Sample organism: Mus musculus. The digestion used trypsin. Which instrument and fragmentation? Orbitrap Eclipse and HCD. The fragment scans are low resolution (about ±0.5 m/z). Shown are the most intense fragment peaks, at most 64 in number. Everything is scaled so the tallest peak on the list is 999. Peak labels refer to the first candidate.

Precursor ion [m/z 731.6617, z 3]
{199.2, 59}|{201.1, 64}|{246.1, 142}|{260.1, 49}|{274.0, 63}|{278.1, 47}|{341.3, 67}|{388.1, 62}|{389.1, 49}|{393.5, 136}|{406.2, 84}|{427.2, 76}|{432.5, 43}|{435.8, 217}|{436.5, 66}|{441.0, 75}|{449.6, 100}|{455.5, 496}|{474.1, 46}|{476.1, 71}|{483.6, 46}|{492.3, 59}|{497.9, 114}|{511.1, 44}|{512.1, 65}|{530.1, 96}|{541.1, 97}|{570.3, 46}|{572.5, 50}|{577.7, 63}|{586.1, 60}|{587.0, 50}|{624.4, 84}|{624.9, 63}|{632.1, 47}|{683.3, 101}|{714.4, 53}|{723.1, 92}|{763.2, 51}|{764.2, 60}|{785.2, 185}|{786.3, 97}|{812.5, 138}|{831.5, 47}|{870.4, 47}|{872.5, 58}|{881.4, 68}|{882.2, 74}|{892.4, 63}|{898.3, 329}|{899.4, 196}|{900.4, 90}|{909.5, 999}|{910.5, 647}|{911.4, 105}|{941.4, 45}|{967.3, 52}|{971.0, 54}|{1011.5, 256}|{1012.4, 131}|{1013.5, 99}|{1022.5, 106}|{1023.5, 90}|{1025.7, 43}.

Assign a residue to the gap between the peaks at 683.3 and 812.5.
The spacing of 129.2 matches glutamate (E), whose residue mass is 129.0.

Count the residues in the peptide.
The peptide is 17 residues long.

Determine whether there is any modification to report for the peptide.
Yes, specifically carbamidomethylation on C5 and carbamidomethylation on C9.

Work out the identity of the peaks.
278.1  y2
406.2  y3
683.3  y5
812.5  y6
909.5  y7
455.5  y7++
1022.5  y8
246.1  b2
785.2  b6
393.5  b6++
898.3  b7
449.6  b7++
1011.5  b8
892.4  y7-NH3
881.4  b7-NH3
870.4  a7
786.3  b6 isotope
899.4  b7 isotope
1012.4  b8 isotope

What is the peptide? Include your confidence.
NMQHC[Carbamidomethyl]NLLC[Carbamidomethyl]LPENYQMK
Reliability: very strong, 99%

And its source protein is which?
N-alpha-acetyltransferase 10 (Naa10, Q9QY36), residues 13 to 29; the same sequence is also encoded elsewhere (other genes: 4).

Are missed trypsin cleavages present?
The peptide contains none.

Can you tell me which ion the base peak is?
That's y7 at m/z 909.5, in other words the last 7 residues (PENYQMK), charge 1+.